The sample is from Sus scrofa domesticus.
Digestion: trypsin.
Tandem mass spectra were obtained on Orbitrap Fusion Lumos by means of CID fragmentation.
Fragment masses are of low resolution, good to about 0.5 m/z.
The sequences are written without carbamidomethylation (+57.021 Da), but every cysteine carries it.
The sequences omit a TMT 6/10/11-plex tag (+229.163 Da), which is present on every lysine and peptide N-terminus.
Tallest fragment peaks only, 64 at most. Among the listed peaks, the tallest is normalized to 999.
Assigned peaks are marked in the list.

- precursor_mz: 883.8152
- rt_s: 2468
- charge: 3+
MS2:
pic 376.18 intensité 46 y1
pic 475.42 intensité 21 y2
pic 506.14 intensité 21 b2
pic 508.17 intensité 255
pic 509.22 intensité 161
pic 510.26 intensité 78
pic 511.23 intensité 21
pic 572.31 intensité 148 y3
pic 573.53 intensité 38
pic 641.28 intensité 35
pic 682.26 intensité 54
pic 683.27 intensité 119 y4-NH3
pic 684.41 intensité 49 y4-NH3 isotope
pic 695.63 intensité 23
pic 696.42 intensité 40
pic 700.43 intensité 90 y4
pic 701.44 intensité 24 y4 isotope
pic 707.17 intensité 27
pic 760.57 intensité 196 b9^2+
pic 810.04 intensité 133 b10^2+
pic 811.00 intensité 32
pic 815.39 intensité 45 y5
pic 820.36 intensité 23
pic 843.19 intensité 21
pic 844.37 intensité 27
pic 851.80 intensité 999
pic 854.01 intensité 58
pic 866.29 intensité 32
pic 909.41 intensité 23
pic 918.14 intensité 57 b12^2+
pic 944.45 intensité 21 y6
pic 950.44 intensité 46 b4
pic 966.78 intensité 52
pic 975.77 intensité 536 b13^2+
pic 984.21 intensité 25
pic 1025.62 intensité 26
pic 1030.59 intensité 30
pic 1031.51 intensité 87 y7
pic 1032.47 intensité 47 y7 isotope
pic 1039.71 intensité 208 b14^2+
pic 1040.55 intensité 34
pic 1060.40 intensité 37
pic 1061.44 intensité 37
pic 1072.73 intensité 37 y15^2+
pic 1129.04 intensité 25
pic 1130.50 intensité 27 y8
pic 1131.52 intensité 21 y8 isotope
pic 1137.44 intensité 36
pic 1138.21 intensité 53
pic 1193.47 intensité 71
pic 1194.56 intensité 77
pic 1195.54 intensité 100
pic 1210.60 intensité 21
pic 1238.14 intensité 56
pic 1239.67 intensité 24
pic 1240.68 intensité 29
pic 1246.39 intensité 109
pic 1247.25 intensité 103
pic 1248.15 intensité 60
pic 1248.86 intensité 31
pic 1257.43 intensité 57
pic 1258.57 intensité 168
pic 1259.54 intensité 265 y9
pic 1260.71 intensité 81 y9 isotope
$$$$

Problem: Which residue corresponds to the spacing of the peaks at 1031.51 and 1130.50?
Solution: The difference is 98.99, which corresponds to valine (V), residue mass 99.07.

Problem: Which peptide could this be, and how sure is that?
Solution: FESKPQSQEVSEDQPVK (prob. 0.99)

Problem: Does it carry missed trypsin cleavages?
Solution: There are none.

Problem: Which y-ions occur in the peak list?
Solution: y1, y2, y3, y4, y5, y6, y7, y8, y9 and y15.

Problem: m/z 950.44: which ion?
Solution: m/z 950.44 = b4; the first 4 residues (FESK), charge 1+.

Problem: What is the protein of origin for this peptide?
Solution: Myosin light chain kinase, smooth muscle (A0A8D1CAG3), residues 416 to 432; it is shared, with other genes numbering 33.